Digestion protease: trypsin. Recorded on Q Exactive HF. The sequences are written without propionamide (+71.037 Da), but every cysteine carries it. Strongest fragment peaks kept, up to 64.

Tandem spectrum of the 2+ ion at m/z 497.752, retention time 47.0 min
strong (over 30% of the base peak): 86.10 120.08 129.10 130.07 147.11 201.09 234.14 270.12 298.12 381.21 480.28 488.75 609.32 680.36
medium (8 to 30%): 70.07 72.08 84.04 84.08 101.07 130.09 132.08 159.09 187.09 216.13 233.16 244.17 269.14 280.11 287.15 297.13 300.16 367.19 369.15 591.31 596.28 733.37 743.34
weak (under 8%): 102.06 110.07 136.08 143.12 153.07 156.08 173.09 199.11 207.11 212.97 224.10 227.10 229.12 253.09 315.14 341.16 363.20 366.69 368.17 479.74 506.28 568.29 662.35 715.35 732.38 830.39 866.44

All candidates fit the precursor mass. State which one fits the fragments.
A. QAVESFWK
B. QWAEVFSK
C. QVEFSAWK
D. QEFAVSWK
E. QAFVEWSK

Chosen: B (QWAEVFSK). Count of matched b and y ions: 2 for A, 8 for B, 2 for C, 2 for D and 3 for E.

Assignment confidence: 0.99
Fragment matches: p-H2O++ 488.75 | y2 234.14 | y6 680.36 | y3 381.21 | immonium F 120.08 | y4 480.28 | int AE 201.09 | y1-H2O 129.10 | b2-NH3 298.12 | y1 147.11 | y5 609.32 | immonium K-NH3 84.08 | b5-H2O 596.28 | a2 287.15 | b2-H2O 297.13 | y1-NH3 130.09 | immonium V 72.08 | b3-NH3 369.15 | y2-H2O 216.13 | immonium E-H2O 84.04 | b6-H2O 743.34 | a1 101.07 | int AEV 300.16 | immonium W 159.09 | y5-H2O 591.31 | immonium E 102.06 | int AE-CO 173.09 | b3-H2O 368.17 | b2 315.14 | y6-H2O 662.35 | int EV 229.12 | y7 866.44 | y3-H2O 363.20 | b7-H2O 830.39